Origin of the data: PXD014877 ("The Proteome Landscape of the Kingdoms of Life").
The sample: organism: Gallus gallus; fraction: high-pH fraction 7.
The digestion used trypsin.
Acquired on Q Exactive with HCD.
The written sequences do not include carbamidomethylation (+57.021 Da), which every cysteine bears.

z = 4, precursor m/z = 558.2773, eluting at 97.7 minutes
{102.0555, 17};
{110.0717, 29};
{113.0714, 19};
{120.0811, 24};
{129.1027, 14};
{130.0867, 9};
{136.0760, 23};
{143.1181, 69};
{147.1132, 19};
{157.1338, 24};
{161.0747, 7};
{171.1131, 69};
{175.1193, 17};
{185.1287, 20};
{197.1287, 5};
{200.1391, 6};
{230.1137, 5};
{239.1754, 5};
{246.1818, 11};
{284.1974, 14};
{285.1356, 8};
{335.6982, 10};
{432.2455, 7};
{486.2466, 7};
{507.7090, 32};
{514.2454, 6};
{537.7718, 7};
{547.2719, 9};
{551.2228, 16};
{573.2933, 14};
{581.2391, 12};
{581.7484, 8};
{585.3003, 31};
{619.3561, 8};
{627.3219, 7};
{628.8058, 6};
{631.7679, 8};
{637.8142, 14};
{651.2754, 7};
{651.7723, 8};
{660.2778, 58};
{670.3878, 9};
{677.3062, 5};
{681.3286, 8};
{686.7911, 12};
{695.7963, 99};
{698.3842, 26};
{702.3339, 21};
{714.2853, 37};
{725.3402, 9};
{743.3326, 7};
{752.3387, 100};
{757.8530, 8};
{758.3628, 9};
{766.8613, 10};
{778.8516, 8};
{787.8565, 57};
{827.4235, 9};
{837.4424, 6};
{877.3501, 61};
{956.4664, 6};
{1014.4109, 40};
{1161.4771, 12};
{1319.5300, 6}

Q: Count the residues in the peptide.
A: A total of 19 residues.

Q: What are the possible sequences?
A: LREEGLEEEAERLEN[Deamidated]GEVK
How sure: 0.98

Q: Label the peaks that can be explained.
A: y1 at 147.11; y2 at 246.18; y4 at 432.25; y5 at 547.27; y9^2 at 537.77; y10^2 at 573.29; y11^2 at 637.81; y12^2 at 702.33; y13^2 at 766.86; b5 at 585.30; b6 at 698.38; b7 at 827.42; b8 at 956.47; y1-H2O at 129.10; y1-NH3 at 130.09; y11-H2O^2 at 628.81; y13-H2O^2 at 757.85; a6 at 670.39; imm(E) at 102.06

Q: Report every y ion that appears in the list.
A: y1, y2, y4, y5, y9, y10, y11, y12 and y13.

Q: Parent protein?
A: Coiled-coil domain-containing protein 174 (CCDC174, Q5ZIH9, Gallus gallus), residues 306 to 324.